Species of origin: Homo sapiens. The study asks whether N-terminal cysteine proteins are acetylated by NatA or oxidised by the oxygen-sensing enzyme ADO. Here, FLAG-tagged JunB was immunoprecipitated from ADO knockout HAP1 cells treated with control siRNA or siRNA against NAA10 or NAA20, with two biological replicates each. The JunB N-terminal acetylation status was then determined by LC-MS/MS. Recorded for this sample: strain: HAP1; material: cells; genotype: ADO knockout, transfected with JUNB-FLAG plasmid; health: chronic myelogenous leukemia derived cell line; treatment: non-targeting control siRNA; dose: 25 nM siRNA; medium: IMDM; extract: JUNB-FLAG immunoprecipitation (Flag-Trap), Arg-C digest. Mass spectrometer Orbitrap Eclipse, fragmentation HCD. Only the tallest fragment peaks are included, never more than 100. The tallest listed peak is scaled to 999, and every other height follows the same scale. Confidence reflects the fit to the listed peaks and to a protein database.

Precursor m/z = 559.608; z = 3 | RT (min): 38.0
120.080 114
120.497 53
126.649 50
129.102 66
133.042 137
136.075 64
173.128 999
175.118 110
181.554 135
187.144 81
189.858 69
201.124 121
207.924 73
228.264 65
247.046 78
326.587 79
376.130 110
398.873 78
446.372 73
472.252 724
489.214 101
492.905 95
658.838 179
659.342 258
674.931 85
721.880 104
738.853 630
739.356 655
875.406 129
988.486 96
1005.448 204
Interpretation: SLC[Carbamidomethyl]SQLLC[Carbamidomethyl]KDPAER (confidence 90%)
Modifications: carbamidomethylation on C3 and carbamidomethylation on C8
Formula: C68H117N21O24S2
Backbone bonds with an ion: 6 of 13
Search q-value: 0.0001
Protein match: G protein-coupled receptor kinase 6 (GRK6, P43250)
Position in protein: 418-431
Observed mass: 1675.802 Da
Residues whose order the peaks leave open: S1-L2, S4-L6, C8-D10, P11-E13
Peak labels: C(cam) immonium (133.042), a2 (173.128), y1 (175.118), b2 (201.124), internal C[Carbamidomethyl]SQ (376.130), y4 (472.252), internal LC[Carbamidomethyl]SQ (489.214), y12(3+) (492.905), y11(2+) (658.838), y11(2+) M+1 (659.342), y12(2+) (738.853), y12(2+) M+1 (739.356), y7 (875.406), y8 (988.486)